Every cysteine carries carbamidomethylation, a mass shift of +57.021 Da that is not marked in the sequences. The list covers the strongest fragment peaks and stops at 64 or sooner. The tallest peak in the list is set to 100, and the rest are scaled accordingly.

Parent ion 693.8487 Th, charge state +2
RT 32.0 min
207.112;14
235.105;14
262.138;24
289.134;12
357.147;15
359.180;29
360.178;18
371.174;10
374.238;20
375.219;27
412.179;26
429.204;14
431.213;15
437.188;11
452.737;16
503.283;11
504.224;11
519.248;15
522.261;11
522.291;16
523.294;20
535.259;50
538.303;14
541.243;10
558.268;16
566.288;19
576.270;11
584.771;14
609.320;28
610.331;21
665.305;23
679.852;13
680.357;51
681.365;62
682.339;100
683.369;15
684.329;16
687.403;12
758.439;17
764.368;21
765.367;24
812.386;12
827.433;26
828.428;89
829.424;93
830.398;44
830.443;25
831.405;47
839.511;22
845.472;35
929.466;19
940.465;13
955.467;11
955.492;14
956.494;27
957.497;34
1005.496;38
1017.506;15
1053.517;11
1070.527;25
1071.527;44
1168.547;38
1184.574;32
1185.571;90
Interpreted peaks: 207.112: a2, 235.105: b2, 374.238: y4, 503.283: y5, 687.403: y7, 758.439: y8, 845.472: y9, 1005.496: y10
Match: SFFCSAALEVAGK
Assignment confidence: 90%
PTMs: only the fixed ones
Calculated mass: 1385.6649 Da
Precursor mass error: +12.9 ppm
Share of listed intensity explained: 10%
Cleavages seen: 7 of 12
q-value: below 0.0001
Protein match: Intercellular adhesion molecule 1 (Icam1, P13597)
Precursor neutral mass: 1385.683 Da
Probable co-eluting peptide: SLNNQFASFIDK/2 at m/z 692.34, with 262.138: y2, 522.291: y4, 609.320: y5, 680.357: y6, 827.433: y7, 955.492: y8

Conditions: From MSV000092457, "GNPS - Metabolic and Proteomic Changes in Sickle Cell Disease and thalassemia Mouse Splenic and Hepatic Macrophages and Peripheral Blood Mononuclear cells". Species of origin: Mus musculus. The sample: material: spleen macrophages; health: beta-thalassemia; genotype: Hbbth3/+ (heterozygous beta1/beta2 globin deletion). The digesting enzyme was trypsin. The instrument in this experiment was timsTOF Pro 2.